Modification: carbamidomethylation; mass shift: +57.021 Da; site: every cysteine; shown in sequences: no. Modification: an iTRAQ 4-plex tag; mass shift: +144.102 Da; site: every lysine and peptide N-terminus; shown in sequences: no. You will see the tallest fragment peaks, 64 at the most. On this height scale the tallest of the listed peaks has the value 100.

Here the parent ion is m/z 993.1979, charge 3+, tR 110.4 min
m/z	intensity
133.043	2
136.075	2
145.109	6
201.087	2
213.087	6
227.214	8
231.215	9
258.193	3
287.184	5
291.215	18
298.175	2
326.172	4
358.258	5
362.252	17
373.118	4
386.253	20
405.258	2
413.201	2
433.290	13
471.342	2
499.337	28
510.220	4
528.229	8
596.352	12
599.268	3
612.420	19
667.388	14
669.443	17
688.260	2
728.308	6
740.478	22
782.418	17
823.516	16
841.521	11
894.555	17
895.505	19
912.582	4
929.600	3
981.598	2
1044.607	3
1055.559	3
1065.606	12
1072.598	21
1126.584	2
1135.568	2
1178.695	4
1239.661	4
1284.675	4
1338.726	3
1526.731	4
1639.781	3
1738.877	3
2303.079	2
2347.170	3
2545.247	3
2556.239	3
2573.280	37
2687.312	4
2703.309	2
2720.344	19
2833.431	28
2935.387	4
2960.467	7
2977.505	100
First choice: AAVLLGATACPDLSDAELAVLDAYAAK - 99%
Modifications: only the fixed ones | Molecular formula: C126[13C]6H217N31[15N]2O42S | Precursor error: -0.1 ppm | Intensity explained: 56% | Protein's organism: Neisseria gonorrhoeae | Observed mass: 2976.572 Da | Stretches of unproven order: A1-A2, A9-C10, P11-D12, L13-E17, A19-V20
Fragment ions:
- 133.043: imm(C(cam))
- 136.075: imm(Y)
- 145.109: cleaved tag
- 201.087: int(AE)
- 213.087: int(PD)
- 287.184: b2
- 291.215: y1
- 326.172: int(PDL)
- 358.258: a3
- 362.252: y2
- 373.118: int(CPD)
- 386.253: b3
- 413.201: int(PDLS)
- 433.290: y3
- 471.342: a4
- 499.337: b4
- 528.229: int(PDLSD)
- 596.352: y4
- 599.268: int(PDLSDA)
- 612.420: b5
- 667.388: y5
- 669.443: b6
- 740.478: b7
- 782.418: y6
- 823.516: b8-H2O
- 841.521: b8
- 894.555: b9-H2O
- 895.505: y7
- 1044.607: a10
- 1065.606: y9
- 1072.598: b10
- 1178.695: y10
- 1284.675: b12

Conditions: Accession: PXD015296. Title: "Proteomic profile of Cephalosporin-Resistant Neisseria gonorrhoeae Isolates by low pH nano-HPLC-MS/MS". The material is from Neisseria gonorrhoeae. The sample: material: cells; medium: GC agar; time: 20 h growth; extract: whole-cell lysate, tryptic peptides; itraq channels: reference strain ATCC 49226 (114) and three cephalosporin-resistant clinical isolates (115, 116, 117). The protease here was trypsin. Analysis was carried out on Q Exactive.